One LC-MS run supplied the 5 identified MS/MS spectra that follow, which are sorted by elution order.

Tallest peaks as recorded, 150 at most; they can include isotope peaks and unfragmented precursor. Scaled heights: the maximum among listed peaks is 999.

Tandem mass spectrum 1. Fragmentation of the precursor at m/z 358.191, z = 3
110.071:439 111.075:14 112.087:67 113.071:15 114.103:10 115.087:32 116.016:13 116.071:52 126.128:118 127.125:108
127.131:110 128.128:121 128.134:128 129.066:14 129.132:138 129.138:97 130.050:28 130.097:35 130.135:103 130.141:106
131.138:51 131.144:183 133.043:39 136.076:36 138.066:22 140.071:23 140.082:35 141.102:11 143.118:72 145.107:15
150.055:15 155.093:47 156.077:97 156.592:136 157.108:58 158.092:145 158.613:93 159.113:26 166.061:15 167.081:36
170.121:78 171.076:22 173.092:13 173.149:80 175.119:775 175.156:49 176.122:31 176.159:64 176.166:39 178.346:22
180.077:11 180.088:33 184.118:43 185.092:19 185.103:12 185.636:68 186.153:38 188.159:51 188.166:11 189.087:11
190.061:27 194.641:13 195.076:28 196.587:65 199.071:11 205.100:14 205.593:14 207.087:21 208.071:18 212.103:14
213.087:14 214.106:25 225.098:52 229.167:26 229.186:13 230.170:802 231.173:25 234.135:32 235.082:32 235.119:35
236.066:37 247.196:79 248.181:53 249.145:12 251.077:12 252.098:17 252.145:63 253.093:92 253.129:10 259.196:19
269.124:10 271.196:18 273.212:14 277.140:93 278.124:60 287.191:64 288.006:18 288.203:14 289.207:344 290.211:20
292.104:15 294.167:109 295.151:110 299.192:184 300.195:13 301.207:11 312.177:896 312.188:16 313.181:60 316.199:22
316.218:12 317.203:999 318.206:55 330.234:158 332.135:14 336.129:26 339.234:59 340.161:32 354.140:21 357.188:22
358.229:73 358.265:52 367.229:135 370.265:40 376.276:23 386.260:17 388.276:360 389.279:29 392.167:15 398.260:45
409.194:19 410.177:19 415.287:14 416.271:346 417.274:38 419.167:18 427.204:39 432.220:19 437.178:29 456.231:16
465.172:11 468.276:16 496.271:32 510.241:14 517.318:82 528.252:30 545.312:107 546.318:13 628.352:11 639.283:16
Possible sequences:
#1 (+229.16)-SVETDHR (98%)
Chemical formula: C41[13C]4H74N13[15N]O16
Backbone bonds with an ion: 6 of 6
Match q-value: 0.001
Protein: Xaa-Pro aminopeptidase 1 (Xpnpep1, Q3UE92)
Organism: Mus musculus
Assignments: 110.071 imm H; 111.075 imm H 13C; 112.087 imm R-NH3; 126.128 reporter; 127.125 reporter; 127.131 reporter; 128.128 reporter; 128.134 reporter; 129.132 reporter; 129.138 reporter; 130.135 reporter; 130.141 reporter; 131.138 reporter; 131.144 reporter; 156.592 y2++; 157.108 y1-H2O; 158.092 y1-NH3; 175.119 y1; 176.122 y1 13C; 205.100 y3-H2O++; 205.593 y3-NH3++; 214.106 y3++; 225.098 internal-DH-CO; 230.170 whole tag; 231.173 whole tag 13C; 253.093 internal-DH; 289.207 a1; 290.211 a1 13C; 294.167 y2-H2O; 295.151 y2-NH3; 312.177 y2; 313.181 y2 13C; 317.203 b1; 318.206 b1 13C; 336.129 internal-TDH-H2O; 354.140 internal-TDH; 388.276 a2; 389.279 a2 13C; 398.260 b2-H2O; 409.194 y3-H2O; 410.177 y3-NH3; 416.271 b2; 417.274 b2 13C; 427.204 y3; 510.241 y4-H2O; 517.318 a3; 528.252 y4; 545.312 b3; 546.318 b3 13C; 628.352 b4-H2O; 639.283 y5-H2O

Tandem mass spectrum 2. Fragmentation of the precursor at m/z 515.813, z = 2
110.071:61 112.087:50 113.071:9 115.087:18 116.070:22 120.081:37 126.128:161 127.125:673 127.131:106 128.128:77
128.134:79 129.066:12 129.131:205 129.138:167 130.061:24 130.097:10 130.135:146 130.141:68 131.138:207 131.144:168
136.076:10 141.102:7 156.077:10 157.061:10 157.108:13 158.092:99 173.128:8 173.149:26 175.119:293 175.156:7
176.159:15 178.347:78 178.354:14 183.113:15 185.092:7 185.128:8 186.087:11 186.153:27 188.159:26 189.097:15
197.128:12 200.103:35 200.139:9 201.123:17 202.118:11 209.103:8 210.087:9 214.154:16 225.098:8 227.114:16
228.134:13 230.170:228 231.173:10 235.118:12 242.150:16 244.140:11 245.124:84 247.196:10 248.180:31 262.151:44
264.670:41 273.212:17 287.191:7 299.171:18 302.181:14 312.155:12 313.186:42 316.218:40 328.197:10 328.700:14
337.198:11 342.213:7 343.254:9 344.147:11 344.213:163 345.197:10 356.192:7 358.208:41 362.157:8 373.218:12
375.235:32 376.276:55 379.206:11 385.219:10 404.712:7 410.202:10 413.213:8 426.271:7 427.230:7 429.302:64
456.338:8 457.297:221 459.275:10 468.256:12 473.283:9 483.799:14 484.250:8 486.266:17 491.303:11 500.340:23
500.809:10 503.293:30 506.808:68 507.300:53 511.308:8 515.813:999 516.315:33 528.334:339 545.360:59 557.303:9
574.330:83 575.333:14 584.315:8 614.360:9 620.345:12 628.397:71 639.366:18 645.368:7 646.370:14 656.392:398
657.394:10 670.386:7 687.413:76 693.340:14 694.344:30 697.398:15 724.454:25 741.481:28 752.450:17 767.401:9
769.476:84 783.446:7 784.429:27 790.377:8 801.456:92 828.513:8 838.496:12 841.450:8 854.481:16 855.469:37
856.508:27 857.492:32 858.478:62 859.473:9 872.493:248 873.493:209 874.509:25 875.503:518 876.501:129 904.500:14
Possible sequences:
#1 (+229.16)-NLAQLSR (99%)
Chemical formula: C41[13C]4H80N13[15N]O13
Backbone bonds with an ion: 6 of 6
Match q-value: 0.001
Assignments: 112.087 imm R-NH3; 126.128 reporter; 127.125 reporter; 127.131 reporter; 128.128 reporter; 128.134 reporter; 129.131 reporter; 129.138 reporter; 130.135 reporter; 130.141 reporter; 131.138 reporter; 131.144 reporter; 157.108 y1-H2O; 158.092 y1-NH3; 173.128 internal-LS-CO; 175.119 y1; 183.113 internal-LS-H2O; 185.128 internal-LA; 200.103 internal-AQ; 201.123 internal-LS; 214.154 internal-QL-CO; 230.170 whole tag; 231.173 whole tag 13C; 242.150 internal-QL; 244.140 y2-H2O; 245.124 y2-NH3; 262.151 y2; 313.186 internal-LAQ; 316.218 a1; 344.213 b1; 358.208 y3-NH3; 375.235 y3; 426.271 internal-LAQL; 429.302 a2; 457.297 b2; 486.266 y4-NH3; 500.340 a3; 503.293 y4; 506.808 parent-H2O++; 507.300 parent-NH3++; 511.308 b3-NH3; 515.813 parent++; 516.315 parent++ 13C; 528.334 b3; 557.303 y5-NH3; 574.330 y5; 575.333 y5 13C; 628.397 a4; 639.366 b4-NH3; 656.392 b4; 657.394 b4 13C; 670.386 y6-NH3; 687.413 y6; 741.481 a5; 752.450 b5-NH3; 769.476 b5; 828.513 a6; 838.496 b6-H2O; 856.508 b6

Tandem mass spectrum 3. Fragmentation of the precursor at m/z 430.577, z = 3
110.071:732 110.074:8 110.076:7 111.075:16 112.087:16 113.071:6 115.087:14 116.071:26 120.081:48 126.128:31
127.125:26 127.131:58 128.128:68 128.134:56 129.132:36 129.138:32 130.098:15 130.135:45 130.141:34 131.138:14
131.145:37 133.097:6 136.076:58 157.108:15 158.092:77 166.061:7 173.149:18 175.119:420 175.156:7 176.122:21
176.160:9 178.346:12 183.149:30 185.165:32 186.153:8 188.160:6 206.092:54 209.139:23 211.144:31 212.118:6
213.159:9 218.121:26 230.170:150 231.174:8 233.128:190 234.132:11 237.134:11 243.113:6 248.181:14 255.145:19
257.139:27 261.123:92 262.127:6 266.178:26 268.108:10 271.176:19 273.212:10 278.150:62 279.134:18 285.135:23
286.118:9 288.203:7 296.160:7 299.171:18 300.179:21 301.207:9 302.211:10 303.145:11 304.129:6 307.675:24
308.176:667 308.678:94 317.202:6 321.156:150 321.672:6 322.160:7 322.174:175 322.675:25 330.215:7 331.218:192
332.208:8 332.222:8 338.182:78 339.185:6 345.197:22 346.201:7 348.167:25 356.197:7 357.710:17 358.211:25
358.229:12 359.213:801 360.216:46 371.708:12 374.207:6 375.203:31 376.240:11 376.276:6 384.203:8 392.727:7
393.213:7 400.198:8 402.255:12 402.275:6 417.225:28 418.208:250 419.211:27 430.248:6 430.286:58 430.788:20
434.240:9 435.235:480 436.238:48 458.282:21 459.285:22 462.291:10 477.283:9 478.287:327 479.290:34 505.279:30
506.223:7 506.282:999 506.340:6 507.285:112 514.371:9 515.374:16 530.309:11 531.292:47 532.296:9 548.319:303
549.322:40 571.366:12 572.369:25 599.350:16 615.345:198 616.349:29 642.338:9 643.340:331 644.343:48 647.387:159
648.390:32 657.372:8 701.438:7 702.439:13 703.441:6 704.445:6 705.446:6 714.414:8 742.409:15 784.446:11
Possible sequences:
#1 (+229.16)-EFHVLPYR (99%)
Chemical formula: C59[13C]4H93N14[15N]O14
Backbone bonds with an ion: 7 of 7
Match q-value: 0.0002
Protein: Protein odr-4 homolog (ODR4, Q5SWX8)
Organism: Homo sapiens
Assignments: 110.071 imm H; 111.075 imm H 13C; 112.087 imm R-NH3; 120.081 imm F; 126.128 reporter; 127.125 reporter; 127.131 reporter; 128.128 reporter; 128.134 reporter; 129.132 reporter; 129.138 reporter; 130.135 reporter; 130.141 reporter; 131.138 reporter; 131.145 reporter; 136.076 imm Y; 157.108 y1-H2O; 158.092 y1-NH3; 175.119 y1; 176.122 y1 13C; 183.149 internal-LP-CO; 185.165 internal-VL-CO; 209.139 internal-HV-CO; 211.144 internal-LP; 213.159 internal-VL; 218.121 y3++; 230.170 whole tag; 231.174 whole tag 13C; 233.128 internal-PY-CO; 234.132 internal-PY-CO 13C; 237.134 internal-HV; 257.139 internal-FH-CO; 261.123 internal-PY; 262.127 internal-PY 13C; 285.135 internal-FH; 321.156 y2-NH3; 322.160 y2-NH3 13C; 322.174 b3++; 322.675 b3++ 13C; 331.218 a1; 332.222 a1 13C; 338.182 y2; 339.185 y2 13C; 359.213 b1; 360.216 b1 13C; 371.708 b4++; 374.207 internal-LPY; 384.203 internal-FHV; 392.727 y6++; 417.225 y3-H2O; 418.208 y3-NH3; 419.211 y3-NH3 13C; 435.235 y3; 436.238 y3 13C; 478.287 a2; 479.290 a2 13C; 506.282 b2; 507.285 b2 13C; 530.309 y4-H2O; 531.292 y4-NH3; 532.296 y4-NH3 13C; 548.319 y4; 549.322 y4 13C; 615.345 a3; 616.349 a3 13C; 643.340 b3; 644.343 b3 13C; 647.387 y5; 648.390 y5 13C; 714.414 a4; 742.409 b4; 784.446 y6

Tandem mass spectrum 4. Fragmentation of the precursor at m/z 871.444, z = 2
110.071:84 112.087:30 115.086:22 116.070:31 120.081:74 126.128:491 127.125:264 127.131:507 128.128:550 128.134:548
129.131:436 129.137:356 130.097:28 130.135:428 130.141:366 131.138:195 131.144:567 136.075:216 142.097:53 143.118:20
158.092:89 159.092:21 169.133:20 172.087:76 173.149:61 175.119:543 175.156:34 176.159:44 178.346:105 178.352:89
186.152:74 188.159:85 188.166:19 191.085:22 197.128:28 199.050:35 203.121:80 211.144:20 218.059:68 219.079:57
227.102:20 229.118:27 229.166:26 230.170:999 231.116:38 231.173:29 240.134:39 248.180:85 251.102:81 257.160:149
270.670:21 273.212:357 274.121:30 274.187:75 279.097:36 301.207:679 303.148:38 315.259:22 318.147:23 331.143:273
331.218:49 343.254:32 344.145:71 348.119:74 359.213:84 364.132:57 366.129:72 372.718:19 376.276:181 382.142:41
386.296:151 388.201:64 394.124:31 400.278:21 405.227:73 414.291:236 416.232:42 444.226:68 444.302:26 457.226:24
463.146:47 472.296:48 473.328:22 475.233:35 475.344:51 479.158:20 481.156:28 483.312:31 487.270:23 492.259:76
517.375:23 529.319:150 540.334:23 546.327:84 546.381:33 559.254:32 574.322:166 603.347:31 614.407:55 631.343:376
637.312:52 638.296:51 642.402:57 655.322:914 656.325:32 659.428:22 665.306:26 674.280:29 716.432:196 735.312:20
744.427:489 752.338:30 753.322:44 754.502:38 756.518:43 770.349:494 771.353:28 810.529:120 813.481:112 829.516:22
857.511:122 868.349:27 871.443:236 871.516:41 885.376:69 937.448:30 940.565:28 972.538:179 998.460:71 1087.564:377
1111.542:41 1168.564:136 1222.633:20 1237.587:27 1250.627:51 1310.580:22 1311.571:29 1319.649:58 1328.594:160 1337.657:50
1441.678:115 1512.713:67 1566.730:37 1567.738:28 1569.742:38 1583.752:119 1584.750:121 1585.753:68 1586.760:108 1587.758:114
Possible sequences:
#1 (+229.16)-AIC(+57.02)GLIDDYSMVR (99%)
Chemical formula: C72[13C]4H125N18[15N]O23S2
Backbone bonds with an ion: 12 of 12
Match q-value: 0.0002
Protein: GPN-loop GTPase 3 (GPN3, Q9UHW5)
Organism: Homo sapiens
Assignments: 112.087 imm R-NH3; 126.128 reporter; 127.125 reporter; 127.131 reporter; 128.128 reporter; 128.134 reporter; 129.131 reporter; 129.137 reporter; 130.135 reporter; 130.141 reporter; 131.138 reporter; 131.144 reporter; 136.075 imm Y; 158.092 y1-NH3; 175.119 y1; 191.085 internal-SM-CO; 203.121 internal-MV-CO; 218.059 internal-C(+57.02)G; 219.079 internal-SM; 229.118 internal-ID; 230.170 whole tag; 231.116 internal-MV; 231.173 whole tag 13C; 251.102 internal-YS; 257.160 y2-NH3; 273.212 a1; 274.121 internal-IC(+57.02); 274.187 y2; 279.097 internal-DY; 301.207 b1; 318.147 internal-SMV; 331.143 internal-IC(+57.02)G; 344.145 internal-IDD; 348.119 internal-DYS-H2O; 364.132 internal-YSM-H2O; 366.129 internal-DYS; 382.142 internal-YSM; 386.296 a2; 388.201 y3-NH3; 394.124 internal-DDY; 405.227 y3; 414.291 b2; 444.226 internal-IC(+57.02)GL; 457.226 internal-LIDD; 475.233 y4-NH3; 481.156 internal-DDYS; 492.259 y4; 546.327 a3; 574.322 b3; 603.347 a4; 631.343 b4; 637.312 y5-H2O; 638.296 y5-NH3; 655.322 y5; 656.325 y5 13C; 716.432 a5; 744.427 b5; 752.338 y6-H2O; 753.322 y6-NH3; 770.349 y6; 771.353 y6 13C; 829.516 a6; 857.511 b6; 868.349 y7-NH3; 871.443 parent++; 885.376 y7; 972.538 b7; 998.460 y8; 1087.564 b8; 1111.542 y9; 1168.564 y10; 1222.633 a9; 1250.627 b9; 1310.580 y11-H2O; 1311.571 y11-NH3; 1319.649 b10-H2O; 1328.594 y11; 1337.657 b10; 1441.678 y12

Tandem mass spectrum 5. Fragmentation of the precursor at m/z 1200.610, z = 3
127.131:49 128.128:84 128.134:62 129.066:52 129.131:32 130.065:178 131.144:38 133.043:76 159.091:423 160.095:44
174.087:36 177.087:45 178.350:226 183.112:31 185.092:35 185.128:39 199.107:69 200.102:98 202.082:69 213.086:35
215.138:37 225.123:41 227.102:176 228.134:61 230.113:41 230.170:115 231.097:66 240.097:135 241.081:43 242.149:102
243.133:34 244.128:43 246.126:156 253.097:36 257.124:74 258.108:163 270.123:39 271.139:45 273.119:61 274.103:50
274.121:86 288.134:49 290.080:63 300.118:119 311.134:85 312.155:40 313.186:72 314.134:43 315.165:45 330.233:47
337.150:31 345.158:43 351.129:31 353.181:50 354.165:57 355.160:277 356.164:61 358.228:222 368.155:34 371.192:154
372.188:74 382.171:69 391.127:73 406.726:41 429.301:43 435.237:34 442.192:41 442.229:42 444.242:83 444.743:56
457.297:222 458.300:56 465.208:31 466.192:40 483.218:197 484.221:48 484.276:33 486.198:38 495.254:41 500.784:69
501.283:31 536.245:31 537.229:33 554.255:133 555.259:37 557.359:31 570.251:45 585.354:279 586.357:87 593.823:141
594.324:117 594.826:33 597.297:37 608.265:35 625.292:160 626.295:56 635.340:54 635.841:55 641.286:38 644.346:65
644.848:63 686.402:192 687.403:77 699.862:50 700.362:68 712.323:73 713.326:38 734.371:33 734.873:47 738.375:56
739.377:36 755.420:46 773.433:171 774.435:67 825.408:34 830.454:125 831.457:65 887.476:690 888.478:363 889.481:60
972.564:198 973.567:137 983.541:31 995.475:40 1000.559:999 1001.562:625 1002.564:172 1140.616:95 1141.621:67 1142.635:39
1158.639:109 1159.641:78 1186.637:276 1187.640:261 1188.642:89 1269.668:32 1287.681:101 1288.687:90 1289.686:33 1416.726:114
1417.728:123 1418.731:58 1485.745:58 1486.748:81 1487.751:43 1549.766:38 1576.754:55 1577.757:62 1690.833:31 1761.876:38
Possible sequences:
#1 (+229.16)-QVQTSGGLWTEC(+57.02)IAQLSPEQQAAIQELLNSA (90%)
Chemical formula: C152[13C]4H252N41[15N]O53S
Backbone bonds with an ion: 13 of 30
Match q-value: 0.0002
Assignments: 127.131 reporter; 128.128 reporter; 128.134 reporter; 129.131 reporter; 131.144 reporter; 133.043 imm C(cam); 159.091 imm W; 160.095 imm W 13C; 174.087 internal-NS-CO; 177.087 y2; 185.092 internal-SP; 185.128 internal-IA; 199.107 internal-PE-CO; 200.102 internal-AQ; 202.082 internal-NS; 213.086 internal-TE-H2O; 215.138 internal-EL-CO; 225.123 internal-EL-H2O; 227.102 internal-PE; 228.134 internal-VQ; 230.113 internal-QT; 230.170 whole tag; 231.097 internal-TE; 240.097 internal-EQ-H2O; 242.149 internal-QL; 243.133 internal-EL; 246.126 internal-C(+57.02)I-CO; 257.124 internal-QQ; 258.108 internal-EQ; 270.123 internal-WT-H2O; 271.139 internal-QAA; 273.119 y3-H2O; 274.103 y3-NH3; 274.121 internal-C(+57.02)I; 288.134 internal-WT; 290.080 internal-EC(+57.02); 313.186 internal-IAQ; 314.134 internal-SPE; 315.165 internal-LNS; 330.233 a1; 337.150 internal-PEQ-H2O; 345.158 internal-C(+57.02)IA; 353.181 internal-IQE-H2O; 355.160 internal-PEQ; 356.164 internal-PEQ 13C; 358.228 b1; 371.192 internal-IQE; 391.127 internal-TEC(+57.02); 429.301 a2; 442.192 internal-SPEQ; 442.229 internal-AIQE; 457.297 b2; 458.300 b2 13C; 483.218 internal-PEQQ; 484.221 internal-PEQQ 13C; 484.276 internal-IQEL; 554.255 internal-PEQQA; 555.259 internal-PEQQA 13C; 557.359 a3; 585.354 b3; 586.357 b3 13C; 625.292 internal-PEQQAA; 626.295 internal-PEQQAA 13C; 686.402 b4; 687.403 b4 13C; 755.420 b5-H2O; 773.433 b5; 774.435 b5 13C; 830.454 b6; 831.457 b6 13C; 887.476 b7; 888.478 b7 13C; 889.481 b7 13C2; 972.564 a8; 973.567 a8 13C; 983.541 b8-NH3; 1000.559 b8; 1001.562 b8 13C; 1002.564 b8 13C2; 1158.639 a9; 1159.641 a9 13C; 1186.637 b9; 1187.640 b9 13C; 1188.642 b9 13C2; 1269.668 b10-H2O; 1287.681 b10; 1288.687 b10 13C; 1289.686 b10 13C2; 1416.726 b11; 1417.728 b11 13C; 1418.731 b11 13C2; 1576.754 b12; 1577.757 b12 13C

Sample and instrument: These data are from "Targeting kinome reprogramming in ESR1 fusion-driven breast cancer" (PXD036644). Organisms in this study: Homo sapiens and Mus musculus. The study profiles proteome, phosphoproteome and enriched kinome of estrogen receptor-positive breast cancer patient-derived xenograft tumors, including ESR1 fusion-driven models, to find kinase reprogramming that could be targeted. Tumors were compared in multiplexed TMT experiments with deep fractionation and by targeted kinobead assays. Cryo-pulverized tumors lysed in 8M urea, LysC/trypsin digested, TMT11 labelled, high-pH RP fractionated (96 to 25 fractions); Fe-NTA phosphopeptide enrichment; Easy-nLC 1200 with Orbitrap Fusion Lumos, HCD. Sample conditions: material: patient-derived xenograft tumor; clinical group: ER-positive breast cancer; fraction: 05. The proteins underwent trypsin digestion. Precursors were fragmented using HCD.